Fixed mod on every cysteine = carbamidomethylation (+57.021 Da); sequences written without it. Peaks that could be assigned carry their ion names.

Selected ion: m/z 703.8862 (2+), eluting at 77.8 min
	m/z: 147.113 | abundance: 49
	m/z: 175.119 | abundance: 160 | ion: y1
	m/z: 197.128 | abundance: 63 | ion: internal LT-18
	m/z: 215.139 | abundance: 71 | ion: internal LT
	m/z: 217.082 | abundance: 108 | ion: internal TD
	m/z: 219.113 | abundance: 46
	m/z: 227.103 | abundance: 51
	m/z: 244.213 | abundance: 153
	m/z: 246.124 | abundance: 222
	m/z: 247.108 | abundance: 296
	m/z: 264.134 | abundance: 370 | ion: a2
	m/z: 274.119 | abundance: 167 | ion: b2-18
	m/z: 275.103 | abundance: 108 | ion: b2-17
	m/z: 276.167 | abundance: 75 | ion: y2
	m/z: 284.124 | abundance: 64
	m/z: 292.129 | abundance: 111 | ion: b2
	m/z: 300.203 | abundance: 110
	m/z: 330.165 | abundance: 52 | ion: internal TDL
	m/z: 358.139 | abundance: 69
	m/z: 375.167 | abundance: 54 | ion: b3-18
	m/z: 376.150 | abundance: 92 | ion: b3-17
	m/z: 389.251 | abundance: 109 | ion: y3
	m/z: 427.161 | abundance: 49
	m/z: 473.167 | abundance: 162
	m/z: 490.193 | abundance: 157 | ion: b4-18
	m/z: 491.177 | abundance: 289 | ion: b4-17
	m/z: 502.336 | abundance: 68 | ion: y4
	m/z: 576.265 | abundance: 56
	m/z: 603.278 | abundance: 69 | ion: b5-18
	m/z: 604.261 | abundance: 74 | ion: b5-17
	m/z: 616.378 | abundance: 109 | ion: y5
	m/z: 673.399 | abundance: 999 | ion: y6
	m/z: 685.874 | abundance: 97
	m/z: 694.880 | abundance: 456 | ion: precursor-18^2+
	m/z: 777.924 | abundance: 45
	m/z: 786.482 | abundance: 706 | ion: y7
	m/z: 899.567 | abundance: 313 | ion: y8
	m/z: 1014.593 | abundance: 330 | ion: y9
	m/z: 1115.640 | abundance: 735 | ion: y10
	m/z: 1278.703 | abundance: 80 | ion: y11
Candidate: QYTDLLGNILTR 99%
PTMs: none
Formula: C62H103N17O20
Backbone bonds with an ion: 11 of 11
From protein: RRP12 HEAT domain-containing protein (EHI_092660, C4LV26)
Position in protein: 313-324
Species: Entamoeba histolytica
Observed mass: 1405.758 Da

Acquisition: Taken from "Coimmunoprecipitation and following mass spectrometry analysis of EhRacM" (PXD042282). Sample organism: Entamoeba histolytica HM-1:IMSS. The sample: strain: HM-1:IMSS; material: trophozoites; genotype: HA-EhRacM overexpression; treatment: DSP crosslinking; medium: BIS medium; extract: anti-HA co-immunoprecipitation eluate. The digest was prepared with trypsin. The instrument was Orbitrap Fusion Lumos.